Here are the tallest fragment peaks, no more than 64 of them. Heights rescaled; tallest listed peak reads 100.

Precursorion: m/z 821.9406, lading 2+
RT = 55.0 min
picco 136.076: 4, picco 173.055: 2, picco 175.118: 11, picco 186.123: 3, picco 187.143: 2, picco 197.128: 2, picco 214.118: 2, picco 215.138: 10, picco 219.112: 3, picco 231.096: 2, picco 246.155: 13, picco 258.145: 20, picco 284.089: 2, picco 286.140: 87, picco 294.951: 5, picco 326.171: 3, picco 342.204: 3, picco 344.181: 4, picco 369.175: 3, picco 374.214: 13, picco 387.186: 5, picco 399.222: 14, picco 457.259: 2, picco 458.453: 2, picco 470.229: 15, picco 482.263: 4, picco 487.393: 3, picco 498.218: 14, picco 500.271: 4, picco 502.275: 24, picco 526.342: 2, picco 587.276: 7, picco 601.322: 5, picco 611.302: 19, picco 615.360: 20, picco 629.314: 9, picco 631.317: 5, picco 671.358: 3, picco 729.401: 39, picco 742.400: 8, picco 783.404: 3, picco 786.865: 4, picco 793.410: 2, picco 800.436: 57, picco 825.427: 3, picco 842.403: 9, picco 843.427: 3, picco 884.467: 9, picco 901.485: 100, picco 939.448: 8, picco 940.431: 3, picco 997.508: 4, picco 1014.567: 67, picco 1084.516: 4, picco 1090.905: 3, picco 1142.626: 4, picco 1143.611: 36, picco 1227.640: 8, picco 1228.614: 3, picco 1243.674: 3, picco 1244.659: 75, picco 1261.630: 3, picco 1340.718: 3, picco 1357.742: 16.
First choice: DGIITQ(deam)LTANLQQAR, very strong, 99%
Molecular formula: C69H119N21O25; Calculated mass: 1641.8686 Da; Precursor error: -1.2 ppm; Intensity explained: 83%; Source protein: A-kinase anchor protein 9 (AKAP9, Q99996); Position in protein: 204-218; Neutral mass: 1641.867 Da; Residues whose order the peaks leave open: D1-G2
Fragment annotation: b2 173.055, y1 175.118, int. IT-CO 187.143, int. IT-H2O 197.128, int. IT 215.138, int. TQ(deam) 231.096, y2 246.155, a3 258.145, b3 286.140, int. ITQ(deam)-H2O 326.171, int. ITQ(deam) 344.181, y3 374.214, b4 399.222, b5-H2O 482.263, b5 500.271, y4 502.275, a6 601.322, b6-H2O 611.302, y5 615.360, b6 629.314, y6 729.401, b7 742.400, y7-NH3 783.404, y7 800.436, b8-H2O 825.427, y8 901.485, y9 1014.567, y10 1143.611, y11-NH3 1227.640, y11 1244.659, y12-NH3 1340.718, y12 1357.742

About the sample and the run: Organism of origin: Homo sapiens. enzyme=trypsin. Fragmentation was done with HCD.